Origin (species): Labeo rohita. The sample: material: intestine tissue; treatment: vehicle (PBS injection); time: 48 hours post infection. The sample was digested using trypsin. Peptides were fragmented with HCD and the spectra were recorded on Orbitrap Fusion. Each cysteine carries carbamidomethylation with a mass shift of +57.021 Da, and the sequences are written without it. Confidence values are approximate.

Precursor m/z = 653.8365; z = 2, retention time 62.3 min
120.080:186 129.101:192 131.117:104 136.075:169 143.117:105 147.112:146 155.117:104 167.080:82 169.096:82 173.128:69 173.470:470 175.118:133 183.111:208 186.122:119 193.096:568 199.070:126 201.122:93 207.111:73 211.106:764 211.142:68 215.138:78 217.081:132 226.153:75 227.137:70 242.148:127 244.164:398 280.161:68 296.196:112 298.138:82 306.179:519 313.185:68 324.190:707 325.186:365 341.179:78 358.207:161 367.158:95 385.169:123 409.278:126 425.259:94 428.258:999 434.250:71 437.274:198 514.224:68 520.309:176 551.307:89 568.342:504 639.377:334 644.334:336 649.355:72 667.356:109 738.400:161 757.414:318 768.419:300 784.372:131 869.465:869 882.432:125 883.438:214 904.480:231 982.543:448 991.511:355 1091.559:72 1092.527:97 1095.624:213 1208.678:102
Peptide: ESVSFITDPGVR
P(correct): 99%
Molecular formula: C57H91N15O20
Monoisotopic mass: 1305.6565 Da
Precursor mass error: +1.5 ppm
Cleavages seen: 7 of 11
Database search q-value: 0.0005
Neutral mass: 1305.658 Da
Order taken from the database: E1-S2, T7-D8, P9-V11
Identified fragments:
175.118,y1
428.258,y4
644.334,y6
757.414,y7
904.480,y8
991.511,y9
217.081,b2
199.070,b2-H2O
298.138,b3-H2O
385.169,b4-H2O
120.080,Imm-F
Likely interfering peptide: VAPEEHPTLLTEAPLNPK (3+), giving y1 147.112, y2 244.164, y3 358.207, y5 568.342, y6 639.377, y7 768.419, y8 869.465, y9 982.543